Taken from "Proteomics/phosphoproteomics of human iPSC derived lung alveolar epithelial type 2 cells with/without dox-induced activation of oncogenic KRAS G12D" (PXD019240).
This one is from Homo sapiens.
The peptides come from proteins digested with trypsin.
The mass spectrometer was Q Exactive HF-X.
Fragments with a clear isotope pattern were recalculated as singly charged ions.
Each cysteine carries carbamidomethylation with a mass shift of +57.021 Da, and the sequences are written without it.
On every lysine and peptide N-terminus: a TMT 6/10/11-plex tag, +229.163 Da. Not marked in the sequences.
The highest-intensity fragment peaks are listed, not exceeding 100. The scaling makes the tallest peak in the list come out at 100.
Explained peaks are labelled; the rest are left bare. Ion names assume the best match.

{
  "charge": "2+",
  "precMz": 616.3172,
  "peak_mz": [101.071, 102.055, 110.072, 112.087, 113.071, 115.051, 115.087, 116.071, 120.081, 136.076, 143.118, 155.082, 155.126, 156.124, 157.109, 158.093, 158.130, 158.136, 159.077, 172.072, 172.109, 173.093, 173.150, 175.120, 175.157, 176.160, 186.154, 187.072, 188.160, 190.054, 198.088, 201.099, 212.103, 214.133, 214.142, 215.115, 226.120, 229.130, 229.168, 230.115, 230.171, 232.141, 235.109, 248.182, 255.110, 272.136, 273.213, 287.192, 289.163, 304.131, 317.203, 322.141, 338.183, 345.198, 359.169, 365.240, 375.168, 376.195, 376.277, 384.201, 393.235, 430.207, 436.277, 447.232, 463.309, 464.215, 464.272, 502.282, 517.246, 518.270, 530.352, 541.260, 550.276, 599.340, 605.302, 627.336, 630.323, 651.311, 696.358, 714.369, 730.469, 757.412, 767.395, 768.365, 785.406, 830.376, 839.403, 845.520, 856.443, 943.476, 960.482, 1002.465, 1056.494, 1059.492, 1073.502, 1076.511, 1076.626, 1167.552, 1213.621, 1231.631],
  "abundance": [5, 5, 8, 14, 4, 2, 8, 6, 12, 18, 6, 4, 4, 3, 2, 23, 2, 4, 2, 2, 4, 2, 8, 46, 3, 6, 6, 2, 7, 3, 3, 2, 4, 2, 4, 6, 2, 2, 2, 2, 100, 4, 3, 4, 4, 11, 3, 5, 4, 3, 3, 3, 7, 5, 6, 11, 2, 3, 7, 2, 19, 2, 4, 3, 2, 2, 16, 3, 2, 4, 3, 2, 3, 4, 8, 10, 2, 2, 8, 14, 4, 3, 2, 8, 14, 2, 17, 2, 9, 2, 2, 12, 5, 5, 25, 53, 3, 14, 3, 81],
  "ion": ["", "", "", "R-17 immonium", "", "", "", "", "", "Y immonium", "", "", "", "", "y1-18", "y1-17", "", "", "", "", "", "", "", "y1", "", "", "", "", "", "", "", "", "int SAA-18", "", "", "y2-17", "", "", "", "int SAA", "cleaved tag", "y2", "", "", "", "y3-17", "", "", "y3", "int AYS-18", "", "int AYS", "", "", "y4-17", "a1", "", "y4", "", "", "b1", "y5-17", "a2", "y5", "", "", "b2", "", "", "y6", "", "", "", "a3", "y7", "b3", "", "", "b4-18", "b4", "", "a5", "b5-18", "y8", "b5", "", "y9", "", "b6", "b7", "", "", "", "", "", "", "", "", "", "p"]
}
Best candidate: YAYSAASGGR
Reliability: 99%
Not ruled out: -
Elemental formula: C51[13C]4H83N14[15N]O17 | Calculated monoisotopic mass: 1230.6196 Da | Precursor mass error: +0.2 ppm | Explained intensity: 60% | Backbone bonds with an ion: 9 of 9 | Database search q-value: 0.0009 | From protein: Integrin alpha-2 (ITGA2, P17301) | Residues: 262-271 | Species: Homo sapiens | Precursor neutral mass: 1230.620 Da